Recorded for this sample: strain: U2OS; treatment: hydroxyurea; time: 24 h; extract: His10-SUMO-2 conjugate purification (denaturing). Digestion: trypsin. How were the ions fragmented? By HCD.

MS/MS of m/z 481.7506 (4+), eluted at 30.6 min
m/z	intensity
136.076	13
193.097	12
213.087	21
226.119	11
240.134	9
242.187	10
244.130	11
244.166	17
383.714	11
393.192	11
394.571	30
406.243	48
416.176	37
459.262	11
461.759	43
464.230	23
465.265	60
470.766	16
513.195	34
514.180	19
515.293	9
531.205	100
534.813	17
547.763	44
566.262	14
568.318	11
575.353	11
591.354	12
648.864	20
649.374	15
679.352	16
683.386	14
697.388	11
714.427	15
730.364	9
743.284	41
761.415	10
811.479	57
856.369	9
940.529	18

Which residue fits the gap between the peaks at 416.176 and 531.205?
The match is aspartate (D): gap 115.029, residue mass 115.027.

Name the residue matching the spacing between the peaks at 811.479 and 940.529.
That is a gap of 129.050, so it matches glutamate (E) (residue mass 129.043).

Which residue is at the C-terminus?
Lysine, symbol K.

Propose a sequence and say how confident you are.
N(deam)GDKDPDLKEPSNRLPK 99%

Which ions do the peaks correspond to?
531.205,b5
465.265,y12³⁺
811.479,y7
406.243,y7²⁺
461.759,y8-H2O²⁺
743.284,b7
416.176,b4
513.195,b5-H2O
394.571,y10³⁺
213.087,internal-DP
648.864,y11²⁺
514.180,b5-NH3
940.529,y8
534.813,y9²⁺
244.166,y2
470.766,y8²⁺
714.427,y6
591.354,y10²⁺
244.130,internal-DK
697.388,y12²⁺
568.318,internal-PSNRL
242.187,internal-LK
856.369,b8

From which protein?
AT-rich interactive domain-containing protein 4B (ARID4B, Q4LE39), residues 1197 to 1213.

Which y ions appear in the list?
y2, y6, y7, y8, y9, y10, y11 and y12.

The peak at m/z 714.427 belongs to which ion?
m/z 714.427 is assigned as y6, that is, the last 6 residues (SNRLPK), charge 1+.

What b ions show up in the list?
b4, b5, b7 and b8.